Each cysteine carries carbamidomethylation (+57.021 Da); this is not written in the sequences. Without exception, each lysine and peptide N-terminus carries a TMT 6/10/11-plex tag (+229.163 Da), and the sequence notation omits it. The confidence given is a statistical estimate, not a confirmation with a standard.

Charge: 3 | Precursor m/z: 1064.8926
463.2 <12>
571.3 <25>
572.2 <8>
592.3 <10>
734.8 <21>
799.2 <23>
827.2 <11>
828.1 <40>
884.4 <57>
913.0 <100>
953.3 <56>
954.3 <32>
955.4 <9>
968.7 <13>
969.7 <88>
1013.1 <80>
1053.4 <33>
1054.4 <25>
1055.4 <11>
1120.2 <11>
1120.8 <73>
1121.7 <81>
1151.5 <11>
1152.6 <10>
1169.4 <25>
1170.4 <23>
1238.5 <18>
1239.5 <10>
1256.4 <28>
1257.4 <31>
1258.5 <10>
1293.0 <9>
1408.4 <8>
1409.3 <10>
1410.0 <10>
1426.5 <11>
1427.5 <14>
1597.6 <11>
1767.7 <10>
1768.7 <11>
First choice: MPIPELDLSELEGLGLSDTPTYESK
Estimated confidence: probable, 90%
PTMs: only the fixed ones | Molecular formula: C136[13C]8H232N28[15N]2O48S | Precursor error: -0.2 ppm | Share of listed intensity explained: 53% | Backbone bonds with an ion: 11 of 24 | Protein match: Protein AF1q (Mllt11, P97783) | Organism: Mus musculus | Observed mass: 3191.656 Da | Residues whose order the peaks leave open: M1-I3, P4-G13, P20-Y22
Ion assignments: 463.2: y_2, 592.3: y_3, 953.3: y_6, 1054.4: y_7, 1169.4: y_8, 1256.4: y_9, 1426.5: y_11, 571.3: b_3, 827.2: b_13++, 884.4: b_14++, 913.0: b_15++, 968.7: b_16++, 1120.8: b_19++, 1409.3: b_24++, 1238.5: y_9-H2O, 799.2: y_13++ or b_12++, 572.2: b_3 13C, 954.3: y_6 13C, 1055.4: y_7 13C, 1170.4: y_8 13C

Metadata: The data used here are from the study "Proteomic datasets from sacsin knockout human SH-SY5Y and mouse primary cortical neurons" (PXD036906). This one is from Mus musculus. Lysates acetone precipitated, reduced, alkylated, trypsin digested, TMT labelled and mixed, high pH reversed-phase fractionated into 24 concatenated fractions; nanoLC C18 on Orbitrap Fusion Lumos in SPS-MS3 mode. The protease here was trypsin. The spectra were recorded with CID fragmentation. Fragment m/z values are accurate only to about 0.5.